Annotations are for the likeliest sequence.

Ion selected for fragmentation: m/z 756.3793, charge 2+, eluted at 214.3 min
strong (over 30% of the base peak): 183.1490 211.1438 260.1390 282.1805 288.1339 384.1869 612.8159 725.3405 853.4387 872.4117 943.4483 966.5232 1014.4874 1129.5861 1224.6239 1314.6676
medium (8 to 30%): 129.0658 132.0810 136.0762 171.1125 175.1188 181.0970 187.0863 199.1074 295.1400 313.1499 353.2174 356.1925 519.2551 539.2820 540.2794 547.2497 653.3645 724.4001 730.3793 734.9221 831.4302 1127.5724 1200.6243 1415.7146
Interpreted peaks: 539.2820 -> y5+; 725.3405 -> y7+; 872.4117 -> y8+; 943.4483 -> y9+; 1014.4874 -> y10+; 1127.5724 -> y11+; 1224.6239 -> y12+; 612.8159 -> y12++; 288.1339 -> b2+; 260.1390 -> a2+; 183.1490 -> int PL-CO; 211.1438 -> int PL; 282.1805 -> int PLA; 353.2174 -> int PLAA
Call: TWPLAAFGEFTSGK
ID confidence: 99%
Chemical formula: C72H102N16O20
Theoretical neutral mass: 1510.7456 Da
Explained intensity: 55%
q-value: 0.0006
Neutral mass: 1510.744 Da

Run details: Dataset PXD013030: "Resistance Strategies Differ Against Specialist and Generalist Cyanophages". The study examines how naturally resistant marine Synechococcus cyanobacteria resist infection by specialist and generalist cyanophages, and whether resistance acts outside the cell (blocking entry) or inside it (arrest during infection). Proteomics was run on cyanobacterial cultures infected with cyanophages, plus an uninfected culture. The digest was prepared with trypsin. MS2 spectra: HCD, acquired on Q Exactive.